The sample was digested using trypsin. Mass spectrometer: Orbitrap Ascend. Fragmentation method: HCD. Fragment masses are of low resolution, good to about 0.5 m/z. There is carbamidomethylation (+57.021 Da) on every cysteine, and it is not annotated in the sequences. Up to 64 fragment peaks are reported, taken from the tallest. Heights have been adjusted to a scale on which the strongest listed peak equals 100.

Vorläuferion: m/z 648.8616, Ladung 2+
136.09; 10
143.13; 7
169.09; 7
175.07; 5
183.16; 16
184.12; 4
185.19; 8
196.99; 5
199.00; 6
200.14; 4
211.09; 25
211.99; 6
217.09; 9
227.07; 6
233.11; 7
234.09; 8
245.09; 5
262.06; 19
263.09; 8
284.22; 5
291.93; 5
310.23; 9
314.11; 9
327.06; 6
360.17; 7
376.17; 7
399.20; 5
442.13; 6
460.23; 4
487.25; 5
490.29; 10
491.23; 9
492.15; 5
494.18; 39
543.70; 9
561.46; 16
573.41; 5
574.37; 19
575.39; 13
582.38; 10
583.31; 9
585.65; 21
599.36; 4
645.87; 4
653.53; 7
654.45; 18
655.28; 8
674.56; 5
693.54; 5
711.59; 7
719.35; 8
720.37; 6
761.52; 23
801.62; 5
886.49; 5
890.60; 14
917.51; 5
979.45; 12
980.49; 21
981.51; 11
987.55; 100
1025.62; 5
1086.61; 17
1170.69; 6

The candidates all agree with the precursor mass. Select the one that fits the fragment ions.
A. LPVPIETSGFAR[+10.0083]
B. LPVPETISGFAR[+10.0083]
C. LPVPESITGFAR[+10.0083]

LPVPESITGFAR[+10.0083], choice C. Matched b and y ion counts: 9 for A, 10 for B and 12 for C.

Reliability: 99%
Fragment assignments: 987.55 [y9] | 494.18 [y9^2+] | 211.09 [b2] | 761.52 [y7] | 1086.61 [y10] | 561.46 [y5] | 183.16 [a2] | 890.60 [y8] | 310.23 [b3] | 543.70 [y10^2+] | 185.19 [y1] | 674.56 [y6] | 460.23 [y4]